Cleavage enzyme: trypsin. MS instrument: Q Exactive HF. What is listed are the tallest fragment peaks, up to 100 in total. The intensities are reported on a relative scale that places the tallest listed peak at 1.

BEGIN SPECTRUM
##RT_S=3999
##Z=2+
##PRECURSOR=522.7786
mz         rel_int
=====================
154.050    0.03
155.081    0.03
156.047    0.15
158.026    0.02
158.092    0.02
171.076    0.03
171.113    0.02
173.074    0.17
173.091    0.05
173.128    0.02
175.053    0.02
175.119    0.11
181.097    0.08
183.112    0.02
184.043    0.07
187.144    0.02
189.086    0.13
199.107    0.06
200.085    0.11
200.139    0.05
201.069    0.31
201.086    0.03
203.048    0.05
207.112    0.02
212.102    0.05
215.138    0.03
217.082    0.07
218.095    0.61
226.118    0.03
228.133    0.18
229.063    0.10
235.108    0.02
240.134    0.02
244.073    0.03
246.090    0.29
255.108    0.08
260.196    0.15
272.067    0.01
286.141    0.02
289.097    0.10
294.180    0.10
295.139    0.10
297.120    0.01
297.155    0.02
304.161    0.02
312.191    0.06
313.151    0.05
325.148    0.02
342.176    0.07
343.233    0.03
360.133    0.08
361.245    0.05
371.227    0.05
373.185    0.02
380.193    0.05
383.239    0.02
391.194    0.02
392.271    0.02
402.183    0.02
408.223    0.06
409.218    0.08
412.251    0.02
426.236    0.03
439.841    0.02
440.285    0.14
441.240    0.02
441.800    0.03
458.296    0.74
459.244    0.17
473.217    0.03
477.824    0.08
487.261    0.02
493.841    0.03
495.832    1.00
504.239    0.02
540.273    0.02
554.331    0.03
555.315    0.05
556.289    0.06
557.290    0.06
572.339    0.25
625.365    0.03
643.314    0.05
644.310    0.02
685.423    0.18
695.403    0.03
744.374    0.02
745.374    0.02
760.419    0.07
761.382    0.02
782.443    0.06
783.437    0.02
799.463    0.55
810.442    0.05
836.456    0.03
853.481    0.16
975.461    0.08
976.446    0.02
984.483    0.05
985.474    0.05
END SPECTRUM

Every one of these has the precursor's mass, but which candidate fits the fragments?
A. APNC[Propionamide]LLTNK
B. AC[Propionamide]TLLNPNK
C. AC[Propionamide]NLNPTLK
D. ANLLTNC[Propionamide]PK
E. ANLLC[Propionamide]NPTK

Answer: C, AC[Propionamide]NLNPTLK. In terms of matched b and y ions, the counts are 1 for A, 3 for B, 10 for C, 2 for D and 2 for E.

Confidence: probable
Peaks accounted for:
458.296: y4+
218.095: a2+
799.463: y7+
246.090: b2+
572.339: y5+
685.423: y6+
260.196: y2+
440.285: y4-H2O+
294.180: int(PTL-H2O)
295.139: int(NPT-H2O)
360.133: b3+
342.176: int(NLN)
312.191: int(PTL)
782.443: y7-NH3+
555.315: y5-NH3+
313.151: int(NPT)
361.245: y3+
554.331: y5-H2O+
426.236: int(LNPT)
473.217: b4+
343.233: y3-H2O+
487.261: y8++
402.183: int(C[Propionamide]NL)